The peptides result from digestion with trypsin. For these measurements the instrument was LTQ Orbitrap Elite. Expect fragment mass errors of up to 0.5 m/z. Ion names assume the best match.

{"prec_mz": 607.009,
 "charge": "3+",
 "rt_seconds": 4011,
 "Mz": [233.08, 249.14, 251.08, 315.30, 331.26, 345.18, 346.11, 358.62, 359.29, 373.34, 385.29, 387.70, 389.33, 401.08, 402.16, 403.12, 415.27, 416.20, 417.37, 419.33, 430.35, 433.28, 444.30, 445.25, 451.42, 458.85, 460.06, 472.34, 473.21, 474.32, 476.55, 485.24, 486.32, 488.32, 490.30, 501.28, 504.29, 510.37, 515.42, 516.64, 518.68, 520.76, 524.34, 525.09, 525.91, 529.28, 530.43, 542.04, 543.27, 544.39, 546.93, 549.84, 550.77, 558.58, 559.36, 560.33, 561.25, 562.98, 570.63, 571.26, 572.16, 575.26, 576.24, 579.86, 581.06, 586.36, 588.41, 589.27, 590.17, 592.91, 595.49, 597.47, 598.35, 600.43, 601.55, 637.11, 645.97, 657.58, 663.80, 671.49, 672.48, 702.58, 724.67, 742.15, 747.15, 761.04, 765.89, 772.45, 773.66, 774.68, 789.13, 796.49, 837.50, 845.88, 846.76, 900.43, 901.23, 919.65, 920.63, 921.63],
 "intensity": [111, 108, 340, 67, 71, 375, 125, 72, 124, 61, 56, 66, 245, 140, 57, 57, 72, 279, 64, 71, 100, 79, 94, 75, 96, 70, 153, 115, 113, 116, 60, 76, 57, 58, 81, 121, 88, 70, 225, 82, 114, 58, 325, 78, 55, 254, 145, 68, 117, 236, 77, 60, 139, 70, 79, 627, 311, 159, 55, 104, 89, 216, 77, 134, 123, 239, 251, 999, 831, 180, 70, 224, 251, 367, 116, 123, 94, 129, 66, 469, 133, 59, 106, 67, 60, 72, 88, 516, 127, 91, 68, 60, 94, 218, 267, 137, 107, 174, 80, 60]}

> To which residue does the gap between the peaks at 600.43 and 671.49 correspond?
The residue mass of alanine (A) is 71.04, which matches the gap of 71.06.

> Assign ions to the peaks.
345.18 is y3, 416.20 is y4, 529.28 is y5, 600.43 is y6, 671.49 is y7, 919.65 is y9, 586.36 is b6, 900.43 is b9, 645.97 is b13²⁺, 702.58 is b14²⁺, 524.34 is y10²⁺ or b10²⁺, 772.45 is y8 or b8, 417.37 is y4+i, 601.55 is y6+i, 672.48 is y7+i, 920.63 is y9+i

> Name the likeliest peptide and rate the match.
  KGDTALADKFTAAIAGIR (99%)